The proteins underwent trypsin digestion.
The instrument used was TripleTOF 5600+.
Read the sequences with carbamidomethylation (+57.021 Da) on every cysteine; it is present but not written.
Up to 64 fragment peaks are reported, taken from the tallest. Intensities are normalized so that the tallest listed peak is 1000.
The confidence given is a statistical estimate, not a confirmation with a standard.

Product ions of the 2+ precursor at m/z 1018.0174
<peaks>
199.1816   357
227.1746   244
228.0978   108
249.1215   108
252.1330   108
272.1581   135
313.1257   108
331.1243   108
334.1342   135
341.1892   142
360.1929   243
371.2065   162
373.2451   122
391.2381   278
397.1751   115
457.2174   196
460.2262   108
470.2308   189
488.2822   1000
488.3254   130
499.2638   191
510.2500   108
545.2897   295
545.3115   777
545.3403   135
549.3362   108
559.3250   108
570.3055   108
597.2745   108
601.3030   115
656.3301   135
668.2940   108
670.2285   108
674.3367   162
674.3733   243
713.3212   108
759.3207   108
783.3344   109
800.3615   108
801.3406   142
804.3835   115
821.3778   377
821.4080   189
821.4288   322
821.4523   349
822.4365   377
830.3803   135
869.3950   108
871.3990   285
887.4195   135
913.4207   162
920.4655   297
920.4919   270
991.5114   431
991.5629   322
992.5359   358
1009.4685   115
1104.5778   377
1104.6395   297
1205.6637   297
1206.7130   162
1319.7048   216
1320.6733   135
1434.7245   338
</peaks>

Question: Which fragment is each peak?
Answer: 391.2381 (y3 +PFK), 488.2822 (y4 +P), 545.3115 (y5 +G), 821.4288 (y7 +FE), 920.4919 (y8 +V), 991.5114 (y9 +A), 1205.6637 (y11 +TI), 1319.7048 (y12 +N), 1434.7245 (y13 +D), 227.1746 (b2 +LI), 830.3803 (b8), 656.3301 (y6-H2O), 804.3835 (y7-NH3), 913.4207 (b9-H2O), 199.1816 (a2), 252.1330 (internal GPP), 331.1243 (internal DNT)

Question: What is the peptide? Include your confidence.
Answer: LITGSEDNTIAVFEGPPFK
Match probability: 99%
Next best: none

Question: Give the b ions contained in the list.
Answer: b2 and b8.

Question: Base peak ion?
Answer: The signal at m/z 488.2822 corresponds to y4, namely the last 4 residues (PPFK), charge 1+.